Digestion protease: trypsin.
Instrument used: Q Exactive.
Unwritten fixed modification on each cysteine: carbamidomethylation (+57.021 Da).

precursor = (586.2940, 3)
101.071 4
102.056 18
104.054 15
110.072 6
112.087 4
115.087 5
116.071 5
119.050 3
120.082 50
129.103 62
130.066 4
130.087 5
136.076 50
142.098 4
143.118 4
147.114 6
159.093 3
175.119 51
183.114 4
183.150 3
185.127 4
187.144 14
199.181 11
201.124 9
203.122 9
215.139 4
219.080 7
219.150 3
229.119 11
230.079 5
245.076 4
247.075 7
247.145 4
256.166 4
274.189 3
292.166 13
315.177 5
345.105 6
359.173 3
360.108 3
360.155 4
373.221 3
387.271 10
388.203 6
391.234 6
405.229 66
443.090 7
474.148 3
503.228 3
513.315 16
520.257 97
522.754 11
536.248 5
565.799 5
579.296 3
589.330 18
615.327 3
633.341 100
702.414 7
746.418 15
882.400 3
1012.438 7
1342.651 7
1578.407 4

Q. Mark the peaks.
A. y1 = 175.119, y2 = 274.189, y3 = 405.229, y3^2 = 203.122, y4 = 520.257, y5 = 633.341, y6 = 746.418, b2 = 292.166, b3 = 391.234, b7 = 882.400, y3-NH3 = 388.203, y4-NH3 = 503.228, y5-H2O = 615.327, b3-H2O = 373.221, internal LD-CO = 201.124, internal DM-CO = 219.080, internal VF-CO = 219.150, internal LD = 229.119, internal ND = 230.079, internal DE = 245.076, internal DM = 247.075, internal VF = 247.145, internal NDD = 345.105, internal NDDE = 474.148, imm(E) = 102.056, imm(M) = 104.054, imm(R-NH3) = 112.087, imm(F) = 120.082, imm(Y) = 136.076

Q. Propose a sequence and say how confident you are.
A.
#1 YKVFNDDEILDMVR (very strong, 99%)

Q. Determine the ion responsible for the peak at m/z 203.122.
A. The ion y3^2 accounts for m/z 203.122: the last 3 residues (MVR), charge 2+.

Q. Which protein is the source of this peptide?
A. Uncharacterized protein (TPHV1_160048, A0A0B7GUM9, Treponema phagedenis), residues 180 to 193 (other genes whose proteins hold it: 1).

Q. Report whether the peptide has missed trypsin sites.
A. 1, namely after K2.

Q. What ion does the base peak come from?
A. Identity of m/z 633.341: y5 - the last 5 residues (LDMVR), charge 1+.